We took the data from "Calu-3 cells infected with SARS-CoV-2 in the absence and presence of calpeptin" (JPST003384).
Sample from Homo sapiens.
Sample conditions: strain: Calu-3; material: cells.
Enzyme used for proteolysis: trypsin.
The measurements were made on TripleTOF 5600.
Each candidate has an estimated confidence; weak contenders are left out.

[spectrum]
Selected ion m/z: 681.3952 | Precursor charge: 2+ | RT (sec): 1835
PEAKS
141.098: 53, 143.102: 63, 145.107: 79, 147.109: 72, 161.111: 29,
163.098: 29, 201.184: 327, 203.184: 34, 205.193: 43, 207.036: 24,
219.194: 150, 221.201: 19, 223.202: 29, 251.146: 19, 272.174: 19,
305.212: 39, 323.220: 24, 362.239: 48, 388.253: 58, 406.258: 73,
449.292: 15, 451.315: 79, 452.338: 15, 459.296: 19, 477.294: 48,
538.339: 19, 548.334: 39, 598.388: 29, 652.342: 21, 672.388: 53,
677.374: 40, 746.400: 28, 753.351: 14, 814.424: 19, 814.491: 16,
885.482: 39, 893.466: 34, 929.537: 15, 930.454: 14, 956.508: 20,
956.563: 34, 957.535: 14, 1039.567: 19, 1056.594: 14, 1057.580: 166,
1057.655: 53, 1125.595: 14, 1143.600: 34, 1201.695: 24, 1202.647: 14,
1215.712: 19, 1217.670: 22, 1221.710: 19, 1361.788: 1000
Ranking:
#1 [iTRAQ8plex]-TAAESFK[iTRAQ8plex], probability 90%
PTMs: an iTRAQ 8-plex tag on the N-terminus and an iTRAQ 8-plex tag on K7
Chemical formula: C47[13C]14H100N14[15N]2O18
Precursor mass error: -3.9 ppm
Intensity explained: 46%
Bonds covered: 6 of 6
Protein: Protein disulfide-isomerase (P4HB, P07237)
Location: 277-283
Protein's organism: Homo sapiens
Precursor neutral mass: 1360.776 Da
Residues the ladder does not order: none
Ion assignments: precursor at 1361.788, y1 at 451.315, b1 at 406.258, precursor-18^2 at 672.388, b2 at 477.294, b4 at 677.374, b3 at 548.334, tag ion at 305.212, y5 at 885.482, b6-18 at 893.466, y2 at 598.388, b5-18 at 746.400